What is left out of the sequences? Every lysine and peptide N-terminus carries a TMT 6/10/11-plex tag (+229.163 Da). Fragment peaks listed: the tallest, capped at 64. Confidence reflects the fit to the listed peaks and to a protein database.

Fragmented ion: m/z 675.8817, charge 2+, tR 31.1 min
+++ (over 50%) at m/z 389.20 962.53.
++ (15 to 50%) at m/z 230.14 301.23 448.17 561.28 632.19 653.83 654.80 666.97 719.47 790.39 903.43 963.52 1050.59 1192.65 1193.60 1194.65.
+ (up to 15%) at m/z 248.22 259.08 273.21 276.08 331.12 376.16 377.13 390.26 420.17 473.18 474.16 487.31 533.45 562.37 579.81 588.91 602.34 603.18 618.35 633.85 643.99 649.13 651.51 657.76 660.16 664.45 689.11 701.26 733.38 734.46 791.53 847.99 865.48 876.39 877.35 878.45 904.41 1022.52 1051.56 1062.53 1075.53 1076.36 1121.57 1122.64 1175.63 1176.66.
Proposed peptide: AFLATGGDITR - confident
Chemical formula: C57[13C]4H100N15[15N]O18
Calculated monoisotopic mass: 1349.7506 Da
Precursor error: -1.3 ppm
Cleavages seen: 9 of 10
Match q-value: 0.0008
Source protein: Serine/threonine-protein kinase OSR1 (OXSR1, O95747)
Residues: 169-179
Taxon: Homo sapiens
Peptide ends: one end was not made by the enzyme
Fragment annotation: b8 = 962.53, y3 = 389.20, p-H2O++ = 666.97, y5 = 561.28, y8 = 790.39, y10 = 1050.59, b2 = 448.17, y9 = 903.43, y7 = 719.47, b8 13C = 963.52, b1 = 301.23, y6 = 618.35, b9 = 1075.53, b10 = 1176.66, b5 = 733.38, y10 13C = 1051.56, y8 13C = 791.53, y5 13C = 562.37, a1 = 273.21, a2 = 420.17, y2-NH3 = 259.08, y9 13C = 904.41, y3 13C = 390.26, y2 = 276.08, a3 = 533.45, b9 13C = 1076.36, b5 13C = 734.46, y4-NH3 = 487.31, y7-H2O = 701.26

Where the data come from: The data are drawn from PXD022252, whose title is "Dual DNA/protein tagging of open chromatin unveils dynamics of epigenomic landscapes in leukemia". Sample species: Homo sapiens. Recorded for this sample: material: nuclear lysate; extract: streptavidin enrichment of biotin-tagged chromatin proteins. Proteins were subjected to digestion with trypsin. MS2 spectra: CID, acquired on LTQ Orbitrap. Fragments were measured at unit resolution, so match them within 0.5 m/z.